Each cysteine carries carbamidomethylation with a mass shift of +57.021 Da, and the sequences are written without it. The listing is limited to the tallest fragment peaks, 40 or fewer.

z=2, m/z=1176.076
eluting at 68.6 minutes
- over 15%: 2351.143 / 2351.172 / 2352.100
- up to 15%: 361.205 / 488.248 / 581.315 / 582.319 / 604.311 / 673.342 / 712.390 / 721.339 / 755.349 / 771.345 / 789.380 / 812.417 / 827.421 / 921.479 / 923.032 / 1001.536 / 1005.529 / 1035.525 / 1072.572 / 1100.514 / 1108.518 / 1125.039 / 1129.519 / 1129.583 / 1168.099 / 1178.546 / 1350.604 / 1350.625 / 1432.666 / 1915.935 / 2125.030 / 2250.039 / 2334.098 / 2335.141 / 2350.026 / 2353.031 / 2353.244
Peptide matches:
#1 LFDAGADVLVAGNAVFSSESPER | 90%
Elemental formula: C103H159N27O36
Theoretical neutral mass: 2350.1441 Da
Explained intensity: 33%
Cleavages seen: 6 of 22
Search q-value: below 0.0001
Organism: Chryseobacterium nematophagum
Precursor neutral mass: 2350.137 Da
Order not shown by the fragments: L1-V8, L9-V10, A14-E19, S20-R23
Annotation: y(4) 488.248, b(8) 789.380, b(10) 1001.536, b(11) 1072.572, y(10) 1108.518, b(12) 1129.583, y(13) 1350.625, y(14)-NH3 1432.666, parent 2351.172

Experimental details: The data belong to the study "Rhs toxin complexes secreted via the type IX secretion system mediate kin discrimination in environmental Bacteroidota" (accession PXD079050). Organism(s): Chryseobacterium nematophagum. Sample details: material: culture supernatant (secreted proteins); time: overnight culture; extract: TCA precipitation. The proteins had been digested by trypsin. Spectrometer: timsTOF HT.